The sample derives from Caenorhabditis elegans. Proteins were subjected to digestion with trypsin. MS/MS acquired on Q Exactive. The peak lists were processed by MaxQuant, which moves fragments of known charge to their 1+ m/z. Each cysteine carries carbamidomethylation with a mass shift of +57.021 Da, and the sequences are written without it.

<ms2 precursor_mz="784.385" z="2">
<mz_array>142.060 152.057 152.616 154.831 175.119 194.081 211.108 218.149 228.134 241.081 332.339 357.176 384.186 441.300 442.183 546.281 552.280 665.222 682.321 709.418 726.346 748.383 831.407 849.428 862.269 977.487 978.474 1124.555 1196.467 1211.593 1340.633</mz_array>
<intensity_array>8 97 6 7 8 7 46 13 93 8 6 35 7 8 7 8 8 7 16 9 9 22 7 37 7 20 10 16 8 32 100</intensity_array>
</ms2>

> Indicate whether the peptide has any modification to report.
No modifications to list.

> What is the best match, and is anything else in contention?
VQESFQTTTNDVAK
Confidence: 99%

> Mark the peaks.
{"y12": 1340.633, "b2": 228.134, "b2-NH3": 211.108, "y8": 849.428, "b3": 357.176, "y11": 1211.593, "y7": 748.383, "y9": 977.487, "y10": 1124.555, "y2": 218.149, "y5": 546.281}

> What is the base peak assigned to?
At m/z 1340.633: y12, corresponding to the last 12 residues (ESFQTTTNDVAK), charge 1+.

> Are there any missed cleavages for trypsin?
No.

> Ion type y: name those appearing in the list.
y2, y5, y7, y8, y9, y10, y11 and y12.

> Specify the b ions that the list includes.
b2 and b3.